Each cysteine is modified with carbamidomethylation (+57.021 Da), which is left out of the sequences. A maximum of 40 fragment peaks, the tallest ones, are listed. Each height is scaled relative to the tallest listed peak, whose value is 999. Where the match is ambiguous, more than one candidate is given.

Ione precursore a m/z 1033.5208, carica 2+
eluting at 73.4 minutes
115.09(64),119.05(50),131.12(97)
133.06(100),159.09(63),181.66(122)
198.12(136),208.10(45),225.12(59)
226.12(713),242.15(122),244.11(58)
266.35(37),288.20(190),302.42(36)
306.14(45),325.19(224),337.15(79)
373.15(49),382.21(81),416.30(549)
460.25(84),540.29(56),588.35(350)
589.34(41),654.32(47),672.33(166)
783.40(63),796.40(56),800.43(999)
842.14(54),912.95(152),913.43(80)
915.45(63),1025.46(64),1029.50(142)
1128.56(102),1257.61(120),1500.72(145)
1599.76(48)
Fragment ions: [(416.30, "y3"), (588.35, "y5"), (800.43, "y7"), (915.45, "y8"), (1029.50, "y9"), (1128.56, "y10"), (1257.61, "y11"), (1500.72, "y13"), (1599.76, "y14"), (912.95, "y16++"), (242.15, "b2"), (783.40, "y7-NH3"), (225.12, "b2-NH3"), (198.12, "int(QP-CO)"), (226.12, "int(QP)"), (244.11, "int(GW)"), (325.19, "int(PQV)"), (373.15, "int(GWE)"), (382.21, "int(PQVG)"), (654.32, "int(PDGDLR)"), (159.09, "imm(W)")]
ID: LQPQVGWEVNDPDGDLRK (confident, 99%)
Bonds covered: 10 of 17
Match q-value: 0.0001
Observed mass: 2065.027 Da

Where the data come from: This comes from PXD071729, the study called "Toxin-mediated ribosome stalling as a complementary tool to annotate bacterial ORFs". The biological source of the sample is Mycobacterium tuberculosis H37Rv. The peptides result from digestion with trypsin. The instrument used was Orbitrap Eclipse.